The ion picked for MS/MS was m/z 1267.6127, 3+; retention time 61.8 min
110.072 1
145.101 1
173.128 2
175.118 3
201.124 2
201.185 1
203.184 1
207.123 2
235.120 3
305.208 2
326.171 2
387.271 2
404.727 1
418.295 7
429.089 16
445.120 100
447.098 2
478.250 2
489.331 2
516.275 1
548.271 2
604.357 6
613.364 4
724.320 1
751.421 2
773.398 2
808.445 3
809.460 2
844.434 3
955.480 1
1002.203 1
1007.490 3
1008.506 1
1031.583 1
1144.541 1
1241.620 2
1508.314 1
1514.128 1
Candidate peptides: {"[iTRAQ8plex]-IADFGM[Oxidation]ASLQVGDSLLETSC[Carbamidomethyl]GSPHYAC[Carbamidomethyl]PEVIR": "90%"}
PTMs: an iTRAQ 8-plex tag on the N-terminus, oxidation on M6, carbamidomethylation on C20 and carbamidomethylation on C27 | Chemical formula: C156[13C]7H258N43[15N]O54S3 | Matched intensity: 25% | Backbone bonds with an ion: 14 of 31 | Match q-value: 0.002 | From protein: Serine/threonine-protein kinase BRSK2 (Brsk2, D3ZML2) | Protein positions: 158-189
Matched peaks: 418.30 b(1) | 604.36 b(3) | 613.36 y(5) | 808.45 b(5) | 175.12 y(1) | 844.43 y(7) | 1007.49 y(8) | 489.33 b(2) | 809.46 b(5) M+1 | 326.17 internal PEV | 305.21 tag ion | 1241.62 y(10) | 773.40 y(6) | 751.42 b(4) | 387.27 y(3) | 955.48 b(6) | 1144.54 y(9) | 1008.51 b(7)-H2O | 110.07 imm(H)

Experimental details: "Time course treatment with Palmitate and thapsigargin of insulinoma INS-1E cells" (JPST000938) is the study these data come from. The sample was taken from Rattus rattus. Experimental condition: material: INS-1E insulinoma cells; strain: INS-1E. The peptides come from proteins digested with trypsin. Instrument: LTQ Orbitrap Velos, HCD.